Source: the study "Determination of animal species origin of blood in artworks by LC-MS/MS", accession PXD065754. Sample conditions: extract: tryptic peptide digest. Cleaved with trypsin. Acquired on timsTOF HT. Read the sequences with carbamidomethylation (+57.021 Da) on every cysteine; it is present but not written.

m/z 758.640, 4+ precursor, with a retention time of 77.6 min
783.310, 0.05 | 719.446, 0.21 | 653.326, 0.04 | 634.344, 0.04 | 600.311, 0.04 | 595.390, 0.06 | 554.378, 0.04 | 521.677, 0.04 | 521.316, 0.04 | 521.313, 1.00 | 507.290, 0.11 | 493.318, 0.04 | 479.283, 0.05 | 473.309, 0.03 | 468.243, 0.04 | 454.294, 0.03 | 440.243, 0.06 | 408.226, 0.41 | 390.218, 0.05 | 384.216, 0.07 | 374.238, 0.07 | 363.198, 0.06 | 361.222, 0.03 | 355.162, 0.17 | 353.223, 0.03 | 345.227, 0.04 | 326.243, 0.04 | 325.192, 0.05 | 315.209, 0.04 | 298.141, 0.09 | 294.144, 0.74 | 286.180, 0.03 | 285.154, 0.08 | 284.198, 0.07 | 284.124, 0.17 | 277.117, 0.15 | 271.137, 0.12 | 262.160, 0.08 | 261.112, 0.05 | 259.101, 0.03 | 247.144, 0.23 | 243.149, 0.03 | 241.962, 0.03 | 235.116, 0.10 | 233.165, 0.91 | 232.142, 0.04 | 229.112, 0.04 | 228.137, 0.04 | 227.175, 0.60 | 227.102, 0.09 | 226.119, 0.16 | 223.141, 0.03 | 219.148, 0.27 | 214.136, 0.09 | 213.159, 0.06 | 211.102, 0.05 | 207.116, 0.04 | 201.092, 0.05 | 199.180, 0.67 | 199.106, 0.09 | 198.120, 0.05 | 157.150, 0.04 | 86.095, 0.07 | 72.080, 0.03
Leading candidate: none found